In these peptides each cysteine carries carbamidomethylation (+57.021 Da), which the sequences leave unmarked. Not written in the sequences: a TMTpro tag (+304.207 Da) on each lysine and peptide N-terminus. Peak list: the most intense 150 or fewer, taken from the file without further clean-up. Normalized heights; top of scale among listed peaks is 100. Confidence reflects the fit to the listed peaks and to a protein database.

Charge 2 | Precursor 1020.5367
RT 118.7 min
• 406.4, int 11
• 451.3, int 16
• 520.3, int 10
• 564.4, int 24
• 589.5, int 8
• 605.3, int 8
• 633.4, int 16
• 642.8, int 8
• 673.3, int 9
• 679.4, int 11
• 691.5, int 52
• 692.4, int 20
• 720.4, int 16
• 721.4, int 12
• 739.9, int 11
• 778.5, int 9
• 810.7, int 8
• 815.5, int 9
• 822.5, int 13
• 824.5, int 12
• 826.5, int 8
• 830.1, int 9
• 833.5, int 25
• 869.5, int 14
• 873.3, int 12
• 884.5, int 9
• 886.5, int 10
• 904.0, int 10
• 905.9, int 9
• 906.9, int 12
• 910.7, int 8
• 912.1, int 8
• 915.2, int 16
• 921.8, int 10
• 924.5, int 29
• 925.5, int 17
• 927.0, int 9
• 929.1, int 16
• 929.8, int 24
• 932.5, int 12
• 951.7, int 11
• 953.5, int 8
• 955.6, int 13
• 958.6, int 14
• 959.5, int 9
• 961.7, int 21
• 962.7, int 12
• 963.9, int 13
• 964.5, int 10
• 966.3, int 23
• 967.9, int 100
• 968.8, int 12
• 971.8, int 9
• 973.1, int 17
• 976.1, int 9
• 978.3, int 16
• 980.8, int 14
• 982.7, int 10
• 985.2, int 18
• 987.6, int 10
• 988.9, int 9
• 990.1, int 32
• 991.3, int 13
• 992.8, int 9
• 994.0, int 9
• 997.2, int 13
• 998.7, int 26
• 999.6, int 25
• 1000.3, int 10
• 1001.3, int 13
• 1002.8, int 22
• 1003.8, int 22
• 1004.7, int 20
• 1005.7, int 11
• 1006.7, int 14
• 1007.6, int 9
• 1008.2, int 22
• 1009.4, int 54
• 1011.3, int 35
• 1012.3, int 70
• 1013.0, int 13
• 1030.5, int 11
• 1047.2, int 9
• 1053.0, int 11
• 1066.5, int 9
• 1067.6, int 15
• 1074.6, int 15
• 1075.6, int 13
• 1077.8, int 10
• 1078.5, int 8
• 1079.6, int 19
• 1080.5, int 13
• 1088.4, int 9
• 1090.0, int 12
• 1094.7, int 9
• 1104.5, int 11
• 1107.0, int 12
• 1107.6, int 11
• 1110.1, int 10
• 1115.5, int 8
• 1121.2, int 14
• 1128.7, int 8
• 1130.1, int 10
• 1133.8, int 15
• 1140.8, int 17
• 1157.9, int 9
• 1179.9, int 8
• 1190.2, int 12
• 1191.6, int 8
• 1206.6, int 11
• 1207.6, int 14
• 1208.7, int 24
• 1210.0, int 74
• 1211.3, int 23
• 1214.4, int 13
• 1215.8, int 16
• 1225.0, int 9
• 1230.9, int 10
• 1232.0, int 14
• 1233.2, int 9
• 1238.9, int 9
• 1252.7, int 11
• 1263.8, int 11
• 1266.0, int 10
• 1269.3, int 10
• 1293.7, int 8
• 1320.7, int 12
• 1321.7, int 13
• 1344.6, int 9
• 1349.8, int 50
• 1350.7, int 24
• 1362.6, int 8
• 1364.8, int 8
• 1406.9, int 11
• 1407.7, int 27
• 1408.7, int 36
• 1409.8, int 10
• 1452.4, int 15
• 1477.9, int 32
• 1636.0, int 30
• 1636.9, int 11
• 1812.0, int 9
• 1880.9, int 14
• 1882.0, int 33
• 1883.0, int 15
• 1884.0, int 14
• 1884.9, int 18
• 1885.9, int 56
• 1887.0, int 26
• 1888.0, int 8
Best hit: NTLSIQLCDTSQSLR
Est. probability: 90%
Other candidates: none
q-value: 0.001; Taxon: Homo sapiens
Ions assigned: 520.3: b2; 605.3: a3; 633.4: b3; 691.5: y6; 720.4: b4; 815.5: b5-H2O; 833.5: b5; 961.7: b6; 962.7: b6 isotope; 966.3: y8; 1011.3: precursor-H2O^2; 1074.6: b7; 1075.6: b7 isotope; 1079.6: y9; 1080.5: y9 isotope; 1207.6: y10; 1320.7: y11; 1349.8: b9; 1350.7: b9 isotope; 1407.7: y12

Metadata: Species of origin: Homo sapiens. Conditions of this sample: strain: HEK293A; material: cells; extract: streptavidin pulldown of biotinylated proteins; multiplexed conditions: Galphaq(Q209L)-TurboID, Galphaq(wild type)-TurboID, TurboID-CaaX control. enzyme=trypsin. Instrument: Orbitrap Fusion (fragmentation by CID). The fragment scans are low resolution (about ±0.5 m/z).